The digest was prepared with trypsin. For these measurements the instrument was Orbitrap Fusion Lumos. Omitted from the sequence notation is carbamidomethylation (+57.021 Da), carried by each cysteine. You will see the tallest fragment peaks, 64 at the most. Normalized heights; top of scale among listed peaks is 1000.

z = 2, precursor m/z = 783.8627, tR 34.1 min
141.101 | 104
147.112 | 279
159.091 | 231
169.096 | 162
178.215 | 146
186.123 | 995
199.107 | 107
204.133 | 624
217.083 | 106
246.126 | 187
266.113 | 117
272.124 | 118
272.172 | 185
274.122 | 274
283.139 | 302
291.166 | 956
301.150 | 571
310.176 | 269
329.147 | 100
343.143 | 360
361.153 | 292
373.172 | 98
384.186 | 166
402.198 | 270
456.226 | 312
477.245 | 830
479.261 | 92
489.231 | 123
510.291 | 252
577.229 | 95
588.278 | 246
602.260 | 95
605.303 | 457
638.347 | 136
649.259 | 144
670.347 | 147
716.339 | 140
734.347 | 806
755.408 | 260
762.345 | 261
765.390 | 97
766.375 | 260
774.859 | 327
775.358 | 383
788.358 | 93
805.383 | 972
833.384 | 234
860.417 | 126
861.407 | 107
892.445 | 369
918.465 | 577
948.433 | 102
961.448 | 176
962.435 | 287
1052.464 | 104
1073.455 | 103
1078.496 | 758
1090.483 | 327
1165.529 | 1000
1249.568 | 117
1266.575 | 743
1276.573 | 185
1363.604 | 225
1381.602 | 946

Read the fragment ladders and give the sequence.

The precursor at m/z 783.8627, charge 2+, has a neutral mass of 1565.711 Da.

With water plus a proton (19.018) as the starting point, the y ladder from the C-terminus reads:
y1 147.112: +128.094 = K
y2 204.133: +57.021 = G
y3 291.166: +87.033 = S
y4 477.245: +186.079 = W
y5 605.303: +128.058 = Q
y6 734.347: +129.044 = E
y7 805.383: +71.036 = A
y8 918.465: +113.082 = L/I
y9 1078.496: +160.031 = C(+57.02)
y10 1165.529: +87.033 = S
y11 1266.575: +101.046 = T
y12 1381.602: +115.027 = D
Between the last y ion and the whole peptide (MH+): 185.12 = a gap that fits G + K (order open)

b ladder (N-terminus first), start = proton (1.007):
b2 186.123: +185.116 = a gap that fits G + K (order open)
b3 301.150: +115.027 = D
b4 402.198: +101.048 = T
b5 489.231: +87.033 = S
b6 649.259: +160.028 = C(+57.02)
b7 762.345: +113.086 = L/I
b8 833.384: +71.039 = A
b10 1090.483: +257.099 = a gap that fits A + W, or C(+57.02) + P, or E + Q (order open)
b12 1363.604: +273.121 = a gap that fits C(+57.02) + L/I, or S + W (order open)
Subtract the last b ion from the whole peptide (MH+, less water): 185.10 = a gap that fits G + K (order open)

Reading, N- to C-terminus: {185.116}DTSCLAEQWSGK (unresolved stretches are given as masses). L = Leu or Ile.

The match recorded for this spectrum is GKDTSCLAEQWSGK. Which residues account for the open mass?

GK accounts for the 185.116 gap (calc. 185.116).
Whole peptide: calculated 1565.714 Da, measured 1565.711.

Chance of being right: 0.99
Explained peaks: y1 147.112, immonium W 159.091, b2-NH3 169.096, b2 186.123, y2 204.133, internal DT 217.083, internal CL-CO 246.126, internal CL 274.122, b3-H2O 283.139, y3 291.166, b3 301.150, internal AEQ 329.147, internal SCL-H2O 343.143, internal SCL 361.153, b4-H2O 384.186, b4 402.198, y4 477.245, b5 489.231, y5-NH3 588.278, y5 605.303, b6 649.259, y6-H2O 716.339, y6 734.347, b7 762.345, p-H2O++ 774.859, p-H2O++ isotope 775.358, y7-NH3 788.358, y7 805.383, b8 833.384, y8 918.465, b10-NH3 1073.455, y9 1078.496, b10 1090.483, y10 1165.529, y11 1266.575, b12 1363.604, y12 1381.602